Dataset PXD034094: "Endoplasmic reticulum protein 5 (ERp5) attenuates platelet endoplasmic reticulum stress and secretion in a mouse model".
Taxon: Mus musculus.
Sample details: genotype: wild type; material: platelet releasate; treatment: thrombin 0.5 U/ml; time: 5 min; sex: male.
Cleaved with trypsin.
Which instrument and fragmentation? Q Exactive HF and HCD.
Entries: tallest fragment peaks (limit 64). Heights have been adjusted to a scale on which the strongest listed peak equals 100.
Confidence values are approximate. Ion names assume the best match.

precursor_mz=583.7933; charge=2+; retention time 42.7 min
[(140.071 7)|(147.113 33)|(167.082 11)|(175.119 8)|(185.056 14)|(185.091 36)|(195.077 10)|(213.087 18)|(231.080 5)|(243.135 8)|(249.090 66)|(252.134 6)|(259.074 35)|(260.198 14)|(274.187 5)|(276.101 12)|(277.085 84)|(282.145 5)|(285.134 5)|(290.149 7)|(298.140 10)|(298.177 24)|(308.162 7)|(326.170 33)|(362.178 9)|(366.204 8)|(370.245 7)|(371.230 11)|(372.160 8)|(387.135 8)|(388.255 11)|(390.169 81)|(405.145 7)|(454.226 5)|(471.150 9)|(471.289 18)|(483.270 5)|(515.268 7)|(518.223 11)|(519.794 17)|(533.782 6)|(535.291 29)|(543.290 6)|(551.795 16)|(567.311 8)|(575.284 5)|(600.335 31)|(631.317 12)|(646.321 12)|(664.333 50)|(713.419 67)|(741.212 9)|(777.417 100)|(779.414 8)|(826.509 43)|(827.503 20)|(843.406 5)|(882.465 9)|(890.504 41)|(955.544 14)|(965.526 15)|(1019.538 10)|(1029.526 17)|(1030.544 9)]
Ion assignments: {"777.417": "y6", "277.085": "b2", "390.169": "b3", "713.419": "y6-64", "249.090": "a2", "664.333": "y5", "890.504": "y7", "259.074": "b2-18", "326.170": "b3-64", "147.113": "y1", "600.335": "y5-64", "535.291": "y4", "471.289": "y4-64", "213.087": "b2-64", "551.795": "parent-64^2", "260.198": "y2", "955.544": "y8-64", "276.101": "M[+15.9949]Q internal", "646.321": "y5-18", "371.230": "y3-17", "388.255": "y3", "1019.538": "y8", "362.178": "a3", "243.135": "EI internal", "372.160": "b3-18", "387.135": "EM[+15.9949]Q-18 internal", "405.145": "EM[+15.9949]Q internal", "370.245": "y3-18", "575.284": "parent-17^2"}
Leading candidate: M[+15.9949]EILEM[+15.9949]QLK
Match confidence: almost certain, 99%
Modifications: oxidation on M1 and oxidation on M6; Molecular formula: C49H87N11O17S2; Monoisotopic mass: 1165.5723 Da; Share of listed intensity explained: 68%; Backbone bonds with an ion: 8 of 8; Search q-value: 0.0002; Protein: Tropomyosin alpha-4 chain (Tpm4, Q6IRU2); Location: 105-113; Observed mass: 1165.572 Da; Residues the ladder does not order: none